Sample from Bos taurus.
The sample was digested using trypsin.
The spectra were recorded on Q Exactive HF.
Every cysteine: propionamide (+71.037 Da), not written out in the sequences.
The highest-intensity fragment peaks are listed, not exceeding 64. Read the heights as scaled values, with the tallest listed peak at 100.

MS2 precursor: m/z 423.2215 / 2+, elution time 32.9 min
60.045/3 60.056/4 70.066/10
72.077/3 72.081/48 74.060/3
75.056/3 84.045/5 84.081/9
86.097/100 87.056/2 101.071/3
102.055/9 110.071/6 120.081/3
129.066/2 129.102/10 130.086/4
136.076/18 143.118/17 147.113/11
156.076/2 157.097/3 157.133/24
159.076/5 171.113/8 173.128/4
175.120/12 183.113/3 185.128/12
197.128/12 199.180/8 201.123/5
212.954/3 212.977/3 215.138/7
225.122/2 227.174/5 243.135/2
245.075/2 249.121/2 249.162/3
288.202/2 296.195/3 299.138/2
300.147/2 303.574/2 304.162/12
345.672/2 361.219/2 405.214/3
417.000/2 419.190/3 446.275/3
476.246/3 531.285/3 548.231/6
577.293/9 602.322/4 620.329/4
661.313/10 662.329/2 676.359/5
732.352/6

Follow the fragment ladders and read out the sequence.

A precursor at m/z 423.2215 with charge 2+ means a neutral mass of 844.428 Da.

We read the y series from the C-terminus, starting from water plus a proton (19.018):
y1 175.120: +156.102 = R
y2 304.162: +129.042 = E
y3 419.190: +115.028 = D
y4 548.231: +129.041 = E
y5 661.313: +113.082 = L/I
y6 732.352: +71.039 = A
Gap between the last y ion and the whole peptide (MH+): 113.08 = L/I

The sequence assigned to this spectrum is LALEDER, and its computed mass is 844.429 Da. Note that the steps do not separate L from I.

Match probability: 99%
Matched peaks: imm(E-H2O) (84.05); imm(L/I) (86.10); imm(E) (102.06); a2 (157.13); y1 (175.12); b2 (185.13); y2 (304.16); y3 (419.19); y4 (548.23); y5 (661.31); y6 (732.35)
Probable second peptide in the scan: GIVTDSVR (2+, m/z 423.74): b2 (171.11); y3 (361.22); y4 (476.25); y5 (577.29); y6 (676.36)